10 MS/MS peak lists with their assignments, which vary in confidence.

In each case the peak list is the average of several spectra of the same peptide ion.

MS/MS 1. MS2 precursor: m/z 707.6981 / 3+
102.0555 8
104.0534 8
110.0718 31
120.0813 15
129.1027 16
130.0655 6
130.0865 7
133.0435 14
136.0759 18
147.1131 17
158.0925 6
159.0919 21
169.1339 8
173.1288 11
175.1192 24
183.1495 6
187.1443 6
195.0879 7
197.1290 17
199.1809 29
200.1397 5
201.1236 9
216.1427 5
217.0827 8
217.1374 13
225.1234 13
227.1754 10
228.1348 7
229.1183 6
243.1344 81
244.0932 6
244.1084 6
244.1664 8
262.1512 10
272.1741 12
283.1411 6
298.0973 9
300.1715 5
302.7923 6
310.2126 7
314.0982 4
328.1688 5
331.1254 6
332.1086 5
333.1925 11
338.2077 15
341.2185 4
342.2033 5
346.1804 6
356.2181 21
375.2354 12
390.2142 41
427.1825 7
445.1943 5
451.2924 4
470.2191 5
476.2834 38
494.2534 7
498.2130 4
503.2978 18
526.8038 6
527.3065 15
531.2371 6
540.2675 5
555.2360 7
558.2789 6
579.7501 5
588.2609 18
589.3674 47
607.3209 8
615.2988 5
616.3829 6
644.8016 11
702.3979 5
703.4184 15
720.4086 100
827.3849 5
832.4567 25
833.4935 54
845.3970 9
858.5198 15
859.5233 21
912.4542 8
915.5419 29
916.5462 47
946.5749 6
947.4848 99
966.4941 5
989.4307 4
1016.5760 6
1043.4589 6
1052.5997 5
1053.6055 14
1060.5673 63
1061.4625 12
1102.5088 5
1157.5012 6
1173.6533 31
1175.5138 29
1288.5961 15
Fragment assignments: y6+ = 720.4086; y7+ = 833.4935; y5+ = 589.3674; y4+ = 476.2834; Imm-H = 110.0718; b10+ = 1175.5138; y1+ = 175.1192; Imm-W = 159.0919; b10++ = 588.2609; Imm-Y = 136.0759; b11+ = 1288.5961; b9+ = 1061.4625; y3+ = 375.2354; b11++ = 644.8016; y2+ = 262.1512; b7+ = 845.3970; Imm-M = 104.0534; Imm-E = 102.0555; b4+ = 494.2534; int. SEN = 331.1254; b2+ = 244.1084; b9++ = 531.2371; b9-H2O+ = 1043.4589; y1-NH3+ = 158.0925; y8+ = 946.5749; b10-H2O+ = 1157.5012; int. MLT = 346.1804; b7-H2O+ = 827.3849; int. MLT-H2O = 328.1688; y6-H2O+ = 702.3979; b10-NH3++ = 579.7501; int. NLL = 341.2185
Suggested sequence: WGIHSTYSENLLMLTLSR
P(correct): 99%
Alternatives: nothing close
PTMs: none | Monoisotopic mass: 2120.0725 Da

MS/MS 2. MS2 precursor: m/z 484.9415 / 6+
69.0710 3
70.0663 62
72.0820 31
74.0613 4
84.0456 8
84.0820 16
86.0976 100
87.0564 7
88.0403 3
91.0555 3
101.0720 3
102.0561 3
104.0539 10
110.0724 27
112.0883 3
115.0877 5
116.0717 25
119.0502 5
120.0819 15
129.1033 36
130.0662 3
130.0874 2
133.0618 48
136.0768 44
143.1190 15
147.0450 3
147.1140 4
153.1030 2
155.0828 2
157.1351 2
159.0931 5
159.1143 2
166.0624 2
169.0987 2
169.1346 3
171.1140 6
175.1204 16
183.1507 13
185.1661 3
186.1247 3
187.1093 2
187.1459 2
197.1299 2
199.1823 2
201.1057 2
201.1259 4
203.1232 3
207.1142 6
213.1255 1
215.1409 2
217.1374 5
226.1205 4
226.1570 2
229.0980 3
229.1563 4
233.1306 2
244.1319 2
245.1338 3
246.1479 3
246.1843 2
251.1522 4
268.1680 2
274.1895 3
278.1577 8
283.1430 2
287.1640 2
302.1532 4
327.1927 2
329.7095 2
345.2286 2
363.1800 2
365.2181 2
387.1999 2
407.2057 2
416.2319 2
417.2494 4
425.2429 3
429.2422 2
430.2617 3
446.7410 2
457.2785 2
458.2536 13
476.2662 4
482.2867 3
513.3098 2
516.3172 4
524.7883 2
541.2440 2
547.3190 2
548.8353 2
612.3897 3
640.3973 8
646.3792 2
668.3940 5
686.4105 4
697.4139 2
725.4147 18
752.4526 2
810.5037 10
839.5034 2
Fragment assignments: Imm-L/I = 86.0976; Imm-P = 70.0663; Imm-Y = 136.0768; Imm-V = 72.0820; Imm-H = 110.0724; Imm-K-NH3 = 84.0820; y1+ = 175.1204; Imm-M = 104.0539; Imm-E-H2O = 84.0456; a2+ = 207.1142; int. MI-CO = 217.1374; y4+ = 516.3172; Imm-T = 74.0613; y3+ = 417.2494; Imm-R-NH3 = 112.0883; int. PM = 229.0980; Imm-D = 88.0403; int. GK = 186.1247; int. MI = 245.1338; Imm-E = 102.0561; int. PLVD = 425.2429; int. PM-CO = 201.1057; int. LPG = 268.1680; int. PG = 155.0828; y6+ = 752.4526; y5++ = 327.1927; int. KP = 226.1570; y9+++ = 365.2181; y9++ = 547.3190; int. ASTR = 416.2319
Suggested sequence: YASTRLPGKPLVDIN[Deamidated]GKPMIVHVLER
P(correct): 60%
Alternatives: another sequence or form (confidence 40%)

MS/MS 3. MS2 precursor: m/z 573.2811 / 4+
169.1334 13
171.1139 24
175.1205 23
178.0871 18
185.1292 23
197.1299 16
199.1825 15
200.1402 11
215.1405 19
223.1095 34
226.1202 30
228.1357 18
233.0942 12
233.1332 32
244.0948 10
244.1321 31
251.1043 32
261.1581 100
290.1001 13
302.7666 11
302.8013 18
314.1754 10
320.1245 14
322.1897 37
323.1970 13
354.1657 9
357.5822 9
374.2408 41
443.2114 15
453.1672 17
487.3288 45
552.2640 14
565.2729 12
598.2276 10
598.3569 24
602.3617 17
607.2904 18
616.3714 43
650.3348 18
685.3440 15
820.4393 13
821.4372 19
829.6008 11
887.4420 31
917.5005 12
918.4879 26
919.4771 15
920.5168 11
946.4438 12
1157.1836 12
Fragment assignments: y2+ = 261.1581; y4+ = 487.3288; y5+ = 616.3714; y3+ = 374.2408; int. LHA = 322.1897; a2+ = 223.1095; b2+ = 251.1043; y2-NH3+ = 244.1321; y5-H2O+ = 598.3569; int. AI = 185.1292; int. IN = 228.1357; b4+ = 453.1672; y15++ = 919.4771; int. HAYA = 443.2114; b3-H2O+ = 320.1245; int. SSD = 290.1001; int. LHA isotope = 323.1970; b2-H2O+ = 233.0942; int. IN-CO = 200.1402; int. DQ = 244.0948; int. AIE = 314.1754; b5-H2O+ = 598.2276
Suggested sequence: YSSDYFDQLHAYAIELINK
P(correct): 90%
Alternatives: nothing close
PTMs: none | Monoisotopic mass: 2289.0954 Da

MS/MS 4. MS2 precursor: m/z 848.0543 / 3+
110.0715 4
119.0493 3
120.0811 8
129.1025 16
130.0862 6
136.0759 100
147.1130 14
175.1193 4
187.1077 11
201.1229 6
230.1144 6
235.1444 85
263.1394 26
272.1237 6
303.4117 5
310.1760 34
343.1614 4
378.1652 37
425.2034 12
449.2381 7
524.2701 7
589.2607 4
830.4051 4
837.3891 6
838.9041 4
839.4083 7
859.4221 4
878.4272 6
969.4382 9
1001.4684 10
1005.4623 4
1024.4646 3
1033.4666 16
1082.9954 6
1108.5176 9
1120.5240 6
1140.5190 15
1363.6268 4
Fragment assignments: Imm-Y = 136.0759; a2+ = 235.1444; b3+ = 378.1652; y2+ = 310.1760; b2+ = 263.1394; y1-H2O+ = 129.1025; y17++ = 1033.4666; y19++ = 1140.5190; y1+ = 147.1130; y3+ = 425.2034; y17-CH4SO++ = 1001.4684; y19-CH4SO++ = 1108.5176; y15++ = 969.4382; Imm-F = 120.0811; y4+ = 524.2701; y1-NH3+ = 130.0862; y18++ = 1082.9954; y13++ = 837.3891; int. GAT = 230.1144; int. DVG = 272.1237; int. DVGA = 343.1614; y11+ = 1363.6268; y7+ = 859.4221; y17-H2O++ = 1024.4646
Suggested sequence: YVDVGATYYFN[Deamidated]KNM[Oxidation]STFVDYK
P(correct): 75%
Alternatives: YVDVGATYYFNKN[Deamidated]M[Oxidation]STFVDYK (confidence 20%)

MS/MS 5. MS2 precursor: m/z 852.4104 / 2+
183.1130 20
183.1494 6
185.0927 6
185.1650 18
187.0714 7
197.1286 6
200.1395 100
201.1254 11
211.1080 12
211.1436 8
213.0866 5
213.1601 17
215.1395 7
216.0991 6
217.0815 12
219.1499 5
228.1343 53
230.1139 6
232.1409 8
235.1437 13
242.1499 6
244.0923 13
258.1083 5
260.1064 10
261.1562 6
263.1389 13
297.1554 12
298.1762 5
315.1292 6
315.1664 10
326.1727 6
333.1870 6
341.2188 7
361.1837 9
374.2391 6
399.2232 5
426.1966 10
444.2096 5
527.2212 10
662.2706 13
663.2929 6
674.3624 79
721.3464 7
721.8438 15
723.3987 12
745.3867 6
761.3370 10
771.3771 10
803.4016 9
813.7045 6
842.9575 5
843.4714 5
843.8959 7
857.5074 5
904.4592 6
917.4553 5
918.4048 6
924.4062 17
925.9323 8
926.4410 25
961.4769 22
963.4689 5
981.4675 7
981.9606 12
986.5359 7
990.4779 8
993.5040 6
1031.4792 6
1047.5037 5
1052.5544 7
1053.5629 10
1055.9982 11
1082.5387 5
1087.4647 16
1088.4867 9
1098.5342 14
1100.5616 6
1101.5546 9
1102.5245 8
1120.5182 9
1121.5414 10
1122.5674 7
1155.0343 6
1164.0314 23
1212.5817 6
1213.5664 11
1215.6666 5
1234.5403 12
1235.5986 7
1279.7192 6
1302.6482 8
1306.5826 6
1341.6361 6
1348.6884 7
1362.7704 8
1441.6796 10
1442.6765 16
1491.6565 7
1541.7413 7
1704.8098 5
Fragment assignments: y6+ = 674.3624; y9+ = 961.4769; y13+ isotope = 1442.6765; y10+ = 1098.5342; a2+ = 235.1437; b2+ = 263.1389; y13+ = 1441.6796; y7+ = 803.4016; y2+ = 232.1409; parent-NH3++ = 843.8959; y13++ = 721.3464; y11+ = 1212.5817; y8+ = 904.4592; y3+ = 333.1870
Suggested sequence: YVTQNHGTEPPFTGR
P(correct): 99%
Alternatives: nothing close
PTMs: none | Monoisotopic mass: 1702.8063 Da

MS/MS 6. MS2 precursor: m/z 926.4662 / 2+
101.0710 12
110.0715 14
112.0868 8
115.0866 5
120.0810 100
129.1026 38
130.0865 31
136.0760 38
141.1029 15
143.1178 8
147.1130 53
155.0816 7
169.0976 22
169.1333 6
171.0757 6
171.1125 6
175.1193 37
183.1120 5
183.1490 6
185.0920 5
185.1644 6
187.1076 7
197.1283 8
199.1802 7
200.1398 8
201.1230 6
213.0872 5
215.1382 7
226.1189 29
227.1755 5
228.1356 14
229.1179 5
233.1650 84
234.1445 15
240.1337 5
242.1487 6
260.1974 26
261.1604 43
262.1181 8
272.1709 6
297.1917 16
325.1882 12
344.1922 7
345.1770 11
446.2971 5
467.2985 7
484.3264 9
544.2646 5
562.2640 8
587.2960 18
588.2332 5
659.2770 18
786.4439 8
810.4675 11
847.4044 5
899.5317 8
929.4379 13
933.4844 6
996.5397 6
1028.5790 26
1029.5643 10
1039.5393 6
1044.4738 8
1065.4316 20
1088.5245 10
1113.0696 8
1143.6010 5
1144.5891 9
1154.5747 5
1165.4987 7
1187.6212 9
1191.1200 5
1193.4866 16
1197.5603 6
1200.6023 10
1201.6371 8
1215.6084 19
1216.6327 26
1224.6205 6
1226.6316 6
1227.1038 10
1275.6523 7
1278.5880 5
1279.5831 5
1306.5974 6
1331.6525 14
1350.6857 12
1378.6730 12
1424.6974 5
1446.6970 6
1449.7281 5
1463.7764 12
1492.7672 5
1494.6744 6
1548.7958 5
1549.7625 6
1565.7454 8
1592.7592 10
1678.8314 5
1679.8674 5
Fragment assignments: Imm-F = 120.0810; a2+ = 233.1650; y1+ = 147.1130; b2+ = 261.1604; y1-H2O+ = 129.1026; Imm-Y = 136.0760; y1-NH3+ = 130.0865; y2+ = 260.1974; y11+ = 1216.6327; Imm-Q = 101.0710; b14+ = 1592.7592; y9+ = 996.5397; y4+ = 446.2971
Suggested sequence: FLFNNGYADQITSVLK with a sodium ion in place of a proton (+21.982 Da) (unlocalised)
P(correct): 90%
Alternatives: nothing close

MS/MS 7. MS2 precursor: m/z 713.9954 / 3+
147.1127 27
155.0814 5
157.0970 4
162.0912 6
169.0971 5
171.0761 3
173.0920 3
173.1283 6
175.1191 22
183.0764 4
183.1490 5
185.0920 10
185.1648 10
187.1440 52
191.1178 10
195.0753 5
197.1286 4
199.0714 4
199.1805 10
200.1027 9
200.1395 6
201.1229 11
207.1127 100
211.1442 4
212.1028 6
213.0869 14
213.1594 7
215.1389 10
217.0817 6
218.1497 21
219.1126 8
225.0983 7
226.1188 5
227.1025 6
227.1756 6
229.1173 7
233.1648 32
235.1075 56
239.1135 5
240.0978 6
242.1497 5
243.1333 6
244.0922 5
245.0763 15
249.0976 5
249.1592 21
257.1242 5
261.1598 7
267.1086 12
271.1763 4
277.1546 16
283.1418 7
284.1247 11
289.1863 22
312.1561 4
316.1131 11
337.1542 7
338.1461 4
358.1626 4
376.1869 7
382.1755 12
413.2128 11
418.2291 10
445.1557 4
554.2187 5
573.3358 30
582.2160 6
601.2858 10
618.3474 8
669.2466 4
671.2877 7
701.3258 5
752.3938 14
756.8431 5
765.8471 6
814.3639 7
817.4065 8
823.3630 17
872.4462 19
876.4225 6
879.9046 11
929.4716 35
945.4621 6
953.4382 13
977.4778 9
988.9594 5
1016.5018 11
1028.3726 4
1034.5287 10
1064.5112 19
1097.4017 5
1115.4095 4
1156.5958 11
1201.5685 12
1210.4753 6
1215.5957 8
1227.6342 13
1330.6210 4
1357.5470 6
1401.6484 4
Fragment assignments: a2+ = 207.1127; b2+ = 235.1075; y1+ = 147.1127; y3+ = 289.1863; y2+ = 218.1497; y10+ = 1064.5112; y15++ = 823.3630; y17++ = 953.4382; b3+ = 382.1755; y11+ = 1201.5685; y16++ = 879.9046; int. DEA = 316.1131; y2-NH3+ = 201.1229; y11++ = 601.2858; y4+ = 418.2291; y9+ = 977.4778; y6+ = 618.3474; int. FID = 376.1869; y15-H2O++ = 814.3639; y2-H2O+ = 200.1395; y8+ = 876.4225; y14++ = 765.8471; y18++ = 988.9594; y14-H2O++ = 756.8431; y13++ = 701.3258; y12+ = 1330.6210; y3-H2O+ = 271.1763; int. IDE = 358.1626; int. AEH = 338.1461; int. DEAE = 445.1557; y13+ = 1401.6484
Suggested sequence: YAFIDEAEHSTEESLEAAK
P(correct): 99%
Alternatives: nothing close
PTMs: none | Monoisotopic mass: 2138.9644 Da

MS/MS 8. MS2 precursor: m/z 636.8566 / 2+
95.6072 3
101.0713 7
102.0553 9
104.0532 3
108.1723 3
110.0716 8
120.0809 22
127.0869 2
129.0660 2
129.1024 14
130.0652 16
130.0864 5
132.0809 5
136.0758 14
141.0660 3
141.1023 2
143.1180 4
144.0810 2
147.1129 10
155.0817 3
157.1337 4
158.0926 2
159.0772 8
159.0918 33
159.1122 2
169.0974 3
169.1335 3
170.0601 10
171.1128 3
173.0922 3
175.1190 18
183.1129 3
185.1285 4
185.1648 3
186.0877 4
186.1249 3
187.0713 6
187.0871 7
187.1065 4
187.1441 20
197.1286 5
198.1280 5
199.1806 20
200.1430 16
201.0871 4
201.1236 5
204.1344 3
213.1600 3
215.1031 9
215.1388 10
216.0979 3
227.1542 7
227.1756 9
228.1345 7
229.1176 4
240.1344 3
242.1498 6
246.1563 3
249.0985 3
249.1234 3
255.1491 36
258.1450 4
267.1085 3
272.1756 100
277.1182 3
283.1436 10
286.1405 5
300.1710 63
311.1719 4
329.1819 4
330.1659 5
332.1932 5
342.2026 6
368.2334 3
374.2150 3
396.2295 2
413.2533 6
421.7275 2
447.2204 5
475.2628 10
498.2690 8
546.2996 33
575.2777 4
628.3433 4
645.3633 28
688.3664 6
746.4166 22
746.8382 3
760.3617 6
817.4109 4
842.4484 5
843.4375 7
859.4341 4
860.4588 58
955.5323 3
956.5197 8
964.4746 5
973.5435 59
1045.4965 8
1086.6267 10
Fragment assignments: a2+ = 272.1756; b2+ = 300.1710; y9+ = 973.5435; y8+ = 860.4588; y5+ = 546.2996; Imm-W = 159.0918; y6+ = 645.3633; y7+ = 746.4166; int. LI-CO = 199.1806; y1+ = 175.1190; int. IN-CO = 200.1430; y4+ = 475.2628; y10+ = 1086.6267; int. LI = 227.1756; y9-NH3+ = 956.5197; Imm-Q = 101.0713; y8-NH3+ = 843.4375; int. IN = 228.1345; b3+ = 413.2533; int. TV = 201.1236; y8-H2O+ = 842.4484; int. VA-CO = 143.1180; int. INT-H2O = 311.1719; int. INT = 329.1819; b5+ = 628.3433; y2+ = 246.1563; int. NT = 216.0979; y9-H2O+ = 955.5323; int. TV-H2O = 183.1129; y3+ = 374.2150; int. VA = 171.1128; int. AT-H2O = 155.0817; int. AT = 173.0922; y1-NH3+ = 158.0926; y8-H2O++ = 421.7275
Suggested sequence: WLINTVATQAR
P(correct): 99%
Alternatives: nothing close
PTMs: none | Monoisotopic mass: 1271.6986 Da

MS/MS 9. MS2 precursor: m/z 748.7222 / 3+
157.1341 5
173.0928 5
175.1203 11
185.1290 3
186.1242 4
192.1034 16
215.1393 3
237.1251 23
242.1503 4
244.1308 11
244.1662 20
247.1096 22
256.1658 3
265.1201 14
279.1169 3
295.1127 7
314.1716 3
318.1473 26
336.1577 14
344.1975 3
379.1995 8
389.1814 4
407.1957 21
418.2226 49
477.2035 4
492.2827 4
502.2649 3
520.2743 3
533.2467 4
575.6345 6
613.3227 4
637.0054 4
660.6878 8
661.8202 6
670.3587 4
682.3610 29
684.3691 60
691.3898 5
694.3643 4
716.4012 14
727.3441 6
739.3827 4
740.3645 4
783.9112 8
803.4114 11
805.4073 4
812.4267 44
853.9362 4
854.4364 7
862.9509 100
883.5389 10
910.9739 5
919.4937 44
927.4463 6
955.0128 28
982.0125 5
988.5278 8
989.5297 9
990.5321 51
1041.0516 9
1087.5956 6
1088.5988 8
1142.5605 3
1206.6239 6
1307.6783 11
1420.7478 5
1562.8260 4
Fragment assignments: y15++ = 862.9509; y18++ = 990.5321; y3+ = 418.2226; y16++ = 919.4937; y14++ = 812.4267; y17++ = 955.0128; b3-H2O+ = 318.1473; a2+ = 237.1251; b2-H2O+ = 247.1096; b4+ = 407.1957; b3+ = 336.1577; b2+ = 265.1201; int. TAA = 244.1308; y1+ = 175.1203; y19++ = 1041.0516; a4+ = 379.1995; y13++ = 783.9112; y18+++ = 660.6878; y15-NH3++ = 854.4364; y18-NH3++ = 982.0125; int. AI-CO = 157.1341; y16-NH3++ = 910.9739; int. TA = 173.0928; y17+++ = 637.0054; int. GK = 186.1242; y4+ = 533.2467; y19+++ = 694.3643; b4-H2O+ = 389.1814; b5-H2O+ = 502.2649; int. IT = 215.1393; int. AI = 185.1290; int. AAI = 256.1658
Suggested sequence: YTAAITGAEGKIHRLEDWGR
P(correct): 99%
Alternatives: nothing close
PTMs: none | Monoisotopic mass: 2243.1447 Da

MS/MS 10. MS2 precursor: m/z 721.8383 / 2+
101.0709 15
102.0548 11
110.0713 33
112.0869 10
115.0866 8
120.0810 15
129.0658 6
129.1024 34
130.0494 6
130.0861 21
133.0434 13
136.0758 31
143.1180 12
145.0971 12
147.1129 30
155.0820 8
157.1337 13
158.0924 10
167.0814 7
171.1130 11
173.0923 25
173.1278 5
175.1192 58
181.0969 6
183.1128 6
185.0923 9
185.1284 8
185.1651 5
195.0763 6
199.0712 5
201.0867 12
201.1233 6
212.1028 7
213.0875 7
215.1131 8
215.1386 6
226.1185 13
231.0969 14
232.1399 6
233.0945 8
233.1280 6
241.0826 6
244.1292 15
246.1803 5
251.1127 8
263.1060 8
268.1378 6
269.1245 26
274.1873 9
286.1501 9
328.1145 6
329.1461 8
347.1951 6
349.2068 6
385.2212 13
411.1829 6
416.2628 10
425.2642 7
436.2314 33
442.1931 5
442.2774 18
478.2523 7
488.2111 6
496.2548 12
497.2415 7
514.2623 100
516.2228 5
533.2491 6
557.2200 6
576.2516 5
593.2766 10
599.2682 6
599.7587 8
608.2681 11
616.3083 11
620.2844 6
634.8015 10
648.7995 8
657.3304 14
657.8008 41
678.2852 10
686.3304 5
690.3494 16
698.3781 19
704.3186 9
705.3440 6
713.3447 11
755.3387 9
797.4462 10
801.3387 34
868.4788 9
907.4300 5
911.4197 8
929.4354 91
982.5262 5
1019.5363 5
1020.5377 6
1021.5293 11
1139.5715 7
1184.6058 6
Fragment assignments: y1+ = 175.1192; Imm-H = 110.0713; y5+ = 698.3781; a2+ = 231.0969; y11++ = 657.3304; Imm-C(cam) = 133.0434; a1+ = 102.0548; y1-NH3+ = 158.0924; y6+ = 797.4462; Imm-R-NH3 = 112.0869; y7+ = 868.4788; y11-NH3++ = 648.7995; y3+ = 425.2642; b3-H2O+ = 328.1145; b2-H2O+ = 241.0826; y10+ = 1184.6058; y8+ = 982.5262
Suggested sequence: EESDNAVC[Carbamidomethyl]LHLR
P(correct): 99%
Alternatives: nothing close
PTMs: carbamidomethylation on C8 | Monoisotopic mass: 1441.6620 Da

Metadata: Taxonomy: Escherichia coli. Precursor fragmentation: HCD.